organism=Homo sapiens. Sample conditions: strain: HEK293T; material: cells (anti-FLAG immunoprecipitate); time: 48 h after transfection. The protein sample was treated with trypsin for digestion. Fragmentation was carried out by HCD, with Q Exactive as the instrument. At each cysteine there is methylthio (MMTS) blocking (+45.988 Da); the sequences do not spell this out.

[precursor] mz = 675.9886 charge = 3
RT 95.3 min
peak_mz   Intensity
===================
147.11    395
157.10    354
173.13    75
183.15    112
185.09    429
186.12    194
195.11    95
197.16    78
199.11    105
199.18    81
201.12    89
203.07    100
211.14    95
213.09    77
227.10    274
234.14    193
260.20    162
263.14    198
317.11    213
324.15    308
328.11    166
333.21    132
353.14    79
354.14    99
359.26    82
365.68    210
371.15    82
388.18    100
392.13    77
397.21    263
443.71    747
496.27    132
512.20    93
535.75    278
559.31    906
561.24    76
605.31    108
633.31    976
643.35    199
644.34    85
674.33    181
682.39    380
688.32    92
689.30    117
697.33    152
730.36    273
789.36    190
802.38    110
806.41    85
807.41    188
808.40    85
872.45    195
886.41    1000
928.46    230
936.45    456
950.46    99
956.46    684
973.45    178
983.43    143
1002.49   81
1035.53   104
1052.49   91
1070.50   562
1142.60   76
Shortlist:
1. KLECLPPEPSPDDPESVK | near certain
Elemental formula: C87H140N20O31S2
Monoisotopic mass: 2024.9435 Da
Precursor mass error: +0.2 ppm
Intensity explained: 67%
Backbone bonds with an ion: 10 of 17
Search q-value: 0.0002
Protein match: FAS-associated factor 2 (FAF2, Q96CS3)
Taxon: Homo sapiens
Residues whose order the peaks leave open: K1-L5, P7-E8, P14-E15, S16-V17
Peak labels: 147.11 -> y1+ | 157.10 -> internal PS-CO | 183.15 -> internal LP-CO | 185.09 -> internal PS | 195.11 -> internal PP | 199.11 -> internal PE-CO | 211.14 -> internal LP | 213.09 -> internal PD | 227.10 -> internal PE | 324.15 -> internal PPE | 328.11 -> internal PDD | 333.21 -> y3+ | 365.68 -> b6++ | 392.13 -> internal LEC | 443.71 -> y8++ | 512.20 -> internal PSPDD | 535.75 -> y10++ | 559.31 -> y5+ | 605.31 -> a5+ | 633.31 -> b5+ | 674.33 -> y6+ | 688.32 -> y13-H2O++ | 697.33 -> y13++ | 730.36 -> b6+ | 789.36 -> y7+ | 886.41 -> y8+ | 928.46 -> a8+ | 956.46 -> b8+ | 973.45 -> y9+ | 1052.49 -> y10-H2O+ | 1070.50 -> y10+